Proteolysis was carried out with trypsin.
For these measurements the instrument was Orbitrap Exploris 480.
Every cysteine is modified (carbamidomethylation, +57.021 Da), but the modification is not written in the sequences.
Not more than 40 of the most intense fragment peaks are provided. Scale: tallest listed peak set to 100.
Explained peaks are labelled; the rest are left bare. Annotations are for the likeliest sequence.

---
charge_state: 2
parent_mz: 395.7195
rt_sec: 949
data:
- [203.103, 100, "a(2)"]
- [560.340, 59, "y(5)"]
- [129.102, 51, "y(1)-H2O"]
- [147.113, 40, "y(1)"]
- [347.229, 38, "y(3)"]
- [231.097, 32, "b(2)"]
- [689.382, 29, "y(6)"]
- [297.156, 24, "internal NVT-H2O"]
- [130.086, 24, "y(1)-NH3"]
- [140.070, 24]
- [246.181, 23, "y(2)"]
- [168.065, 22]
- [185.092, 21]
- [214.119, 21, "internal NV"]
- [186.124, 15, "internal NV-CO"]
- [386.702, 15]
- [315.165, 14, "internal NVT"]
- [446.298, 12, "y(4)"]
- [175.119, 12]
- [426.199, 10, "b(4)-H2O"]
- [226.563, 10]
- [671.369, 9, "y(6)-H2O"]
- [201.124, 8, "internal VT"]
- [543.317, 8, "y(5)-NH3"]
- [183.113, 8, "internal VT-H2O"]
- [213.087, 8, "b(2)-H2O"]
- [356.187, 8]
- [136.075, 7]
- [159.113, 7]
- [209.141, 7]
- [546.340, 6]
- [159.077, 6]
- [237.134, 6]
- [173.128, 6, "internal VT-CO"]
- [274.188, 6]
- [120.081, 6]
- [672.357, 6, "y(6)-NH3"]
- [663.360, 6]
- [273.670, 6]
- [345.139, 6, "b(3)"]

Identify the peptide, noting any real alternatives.
TENVTVK (confidence 99%)

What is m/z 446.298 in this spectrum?
At m/z 446.298: y(4), corresponding to the last 4 residues (VTVK), charge 1+.

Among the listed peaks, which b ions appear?
b2 and b3.